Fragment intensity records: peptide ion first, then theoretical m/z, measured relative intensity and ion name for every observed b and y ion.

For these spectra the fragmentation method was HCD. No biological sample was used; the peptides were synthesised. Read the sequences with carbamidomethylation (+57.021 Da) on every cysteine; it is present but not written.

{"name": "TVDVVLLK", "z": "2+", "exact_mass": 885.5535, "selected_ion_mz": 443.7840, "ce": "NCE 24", "mass_to_charge": [785.513, 686.445, 571.418, 472.349, 393.260, 373.281, 316.150, 260.197, 201.123, 147.113], "y": [50, 1000, 60, 40, 20, 30, 40, 30, 290, 20], "assignment": ["y7", "y6", "y5", "y4", "y7²⁺", "y3", "b3", "y2", "b2", "y1"]}

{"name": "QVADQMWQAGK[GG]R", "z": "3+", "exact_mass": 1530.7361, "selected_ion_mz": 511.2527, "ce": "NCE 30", "mass_to_charge": [990.494, 859.453, 673.374, 652.812, 559.780, 545.315, 542.257, 495.751, 474.278, 430.230, 417.257, 414.198, 337.191, 299.171, 273.161, 228.134, 175.119], "y": [60, 280, 700, 30, 10, 1000, 140, 40, 460, 60, 60, 80, 20, 20, 30, 50, 100], "assignment": ["y7", "y6", "y5", "y10²⁺", "y8²⁺", "y4", "b5", "y7²⁺", "y3", "y6²⁺", "y2", "b4", "y5²⁺", "b3", "y4²⁺", "b2", "y1"]}

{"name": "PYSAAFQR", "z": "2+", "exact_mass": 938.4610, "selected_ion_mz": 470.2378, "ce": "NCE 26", "mass_to_charge": [842.416, 679.352, 592.320, 521.283, 490.230, 450.246, 419.193, 348.155, 303.178, 261.123, 175.119], "y": [390, 1000, 140, 120, 10, 60, 20, 70, 10, 220, 30], "assignment": ["y7", "y6", "y5", "y4", "b5", "y3", "b4", "b3", "y2", "b2", "y1"]}

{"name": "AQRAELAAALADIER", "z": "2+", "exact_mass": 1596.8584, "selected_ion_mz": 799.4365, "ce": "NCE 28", "mass_to_charge": [1423.754, 1242.669, 1181.627, 1171.632, 1066.600, 1042.589, 995.563, 929.505, 882.479, 858.468, 787.431, 763.918, 740.405, 716.394, 699.889, 669.368, 603.310, 591.317, 556.284, 532.273, 498.285, 441.743, 427.241, 417.246, 406.225, 356.204, 304.162, 200.103, 175.119], "y": [250, 200, 740, 70, 110, 250, 130, 180, 140, 150, 140, 60, 60, 80, 100, 50, 60, 70, 190, 70, 60, 70, 50, 1000, 30, 220, 40, 80, 570], "assignment": ["b14", "y12", "b12", "y11", "b11", "y10", "b10", "y9", "b9", "y8", "y7", "y14²⁺", "b7", "y6", "y13²⁺", "b6", "y5", "b12²⁺", "b5", "y4", "b10²⁺", "b9²⁺", "b4", "y3", "b8²⁺", "b3", "y2", "b2", "y1"]}

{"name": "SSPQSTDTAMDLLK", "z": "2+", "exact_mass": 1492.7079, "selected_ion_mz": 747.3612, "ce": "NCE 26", "mass_to_charge": [1319.651, 1222.598, 1094.540, 1007.508, 906.460, 791.433, 703.845, 690.385, 660.329, 619.348, 488.308, 400.183, 373.281, 260.197, 147.113], "y": [20, 30, 180, 80, 40, 30, 20, 20, 1000, 10, 10, 10, 20, 20, 20], "assignment": ["y12", "y11", "y10", "y9", "y8", "y7", "y13²⁺", "y6", "y12²⁺", "y5", "y4", "b4", "y3", "y2", "y1"]}

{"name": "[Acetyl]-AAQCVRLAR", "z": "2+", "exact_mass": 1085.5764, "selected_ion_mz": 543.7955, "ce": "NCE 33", "mass_to_charge": [912.472, 841.435, 774.440, 728.351, 487.272, 473.181, 451.753, 387.724, 364.679, 359.240, 313.151, 307.708, 258.174, 246.156, 185.092, 175.119], "y": [450, 100, 50, 160, 150, 110, 90, 40, 70, 210, 130, 70, 40, 180, 260, 1000], "assignment": ["b8", "b7", "y6", "b6", "y8²⁺", "b4", "y7²⁺", "y6²⁺", "b6²⁺", "y3", "b3", "y5²⁺", "y4²⁺", "y2", "b2", "y1"]}

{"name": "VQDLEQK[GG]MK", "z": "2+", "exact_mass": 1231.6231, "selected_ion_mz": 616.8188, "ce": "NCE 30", "mass_to_charge": [1133.562, 1086.525, 1005.503, 955.484, 890.476, 777.392, 713.346, 648.350, 585.288, 567.285, 520.291, 503.255, 456.245, 445.742, 343.161, 278.153, 228.134, 147.113], "y": [50, 10, 1000, 10, 220, 250, 10, 180, 20, 70, 140, 20, 30, 10, 230, 70, 330, 70], "assignment": ["y8", "b8", "y7", "b7", "y6", "y5", "b6", "y4", "b5", "y8²⁺", "y3", "y7²⁺", "b4", "y6²⁺", "b3", "y2", "b2", "y1"]}

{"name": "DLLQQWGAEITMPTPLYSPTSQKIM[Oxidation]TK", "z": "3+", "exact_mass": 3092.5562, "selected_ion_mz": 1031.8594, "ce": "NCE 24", "mass_to_charge": [1707.899, 1509.798, 1386.672, 1376.688, 1312.659, 1299.661, 1255.632, 1248.629, 1155.590, 1154.584, 1136.598, 1127.079, 1091.560, 1049.566, 1041.500, 1027.039, 970.497, 919.973, 912.457, 854.453, 841.420, 805.927, 784.399, 755.403, 650.334, 598.320, 568.803, 525.287, 470.261, 395.196, 342.202, 229.118], "y": [186, 116, 23, 70, 256, 70, 47, 558, 1000, 70, 163, 186, 302, 140, 93, 256, 442, 279, 256, 628, 93, 23, 279, 349, 70, 279, 93, 70, 186, 23, 302, 302], "assignment": ["y15", "y13", "b12", "y24²⁺", "y23²⁺", "y11", "b11", "y22²⁺", "y21²⁺", "b10", "y10", "y20²⁺", "y19²⁺", "y9", "b9", "y18²⁺", "y17²⁺", "y16²⁺", "b8", "y15²⁺", "b7", "y14²⁺", "b6", "y13²⁺", "y11²⁺", "b5", "y10²⁺", "y9²⁺", "b4", "y3", "b3", "b2"]}

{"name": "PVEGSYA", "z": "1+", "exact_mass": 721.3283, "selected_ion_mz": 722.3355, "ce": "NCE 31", "mass_to_charge": [633.288, 526.214, 470.225, 383.193, 326.171, 253.118, 197.128], "y": [170, 210, 580, 340, 880, 360, 1000], "assignment": ["b6", "y5", "b5", "b4", "b3", "y2", "b2"]}

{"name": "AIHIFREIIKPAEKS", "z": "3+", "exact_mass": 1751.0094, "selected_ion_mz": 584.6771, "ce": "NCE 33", "mass_to_charge": [1221.747, 1093.652, 980.568, 867.484, 823.991, 784.451, 772.456, 759.943, 738.441, 715.922, 659.372, 611.377, 585.846, 582.340, 547.329, 531.277, 490.787, 443.274, 435.271, 434.245, 369.724, 363.187, 330.190, 322.187, 266.142, 234.145, 185.128, 106.050], "y": [70, 158, 123, 70, 35, 1000, 158, 105, 35, 825, 719, 53, 35, 18, 123, 667, 211, 35, 88, 211, 70, 140, 18, 877, 35, 456, 211, 88], "assignment": ["b10", "b9", "b8", "b7", "b14²⁺", "y13²⁺", "y7", "b13²⁺", "b6", "y12²⁺", "y6", "b10²⁺", "y10²⁺", "b5", "b9²⁺", "y5", "b8²⁺", "y8²⁺", "b4", "b7²⁺", "b6²⁺", "y3", "y6²⁺", "b3", "y5²⁺", "y2", "b2", "y1"]}

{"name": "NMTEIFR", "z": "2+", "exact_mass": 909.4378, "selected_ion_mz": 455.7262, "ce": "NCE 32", "mass_to_charge": [796.402, 665.362, 564.314, 435.271, 347.138, 322.187, 246.091, 175.119], "y": [80, 1000, 410, 290, 20, 190, 110, 200], "assignment": ["y6", "y5", "y4", "y3", "b3", "y2", "b2", "y1"]}

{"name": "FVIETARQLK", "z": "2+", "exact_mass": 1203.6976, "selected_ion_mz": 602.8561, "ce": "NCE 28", "mass_to_charge": [1058.599, 1057.636, 958.568, 945.515, 845.484, 817.457, 716.441, 615.394, 544.357, 529.322, 489.271, 479.788, 473.261, 423.246, 360.228, 358.724, 260.197, 247.144, 147.113], "y": [150, 50, 1000, 100, 650, 50, 400, 150, 50, 250, 50, 1000, 75, 75, 100, 25, 50, 800, 150], "assignment": ["b9", "y9", "y8", "b8", "y7", "b7", "y6", "y5", "y4", "y9²⁺", "b4", "y8²⁺", "b8²⁺", "y7²⁺", "b3", "y6²⁺", "y2", "b2", "y1"]}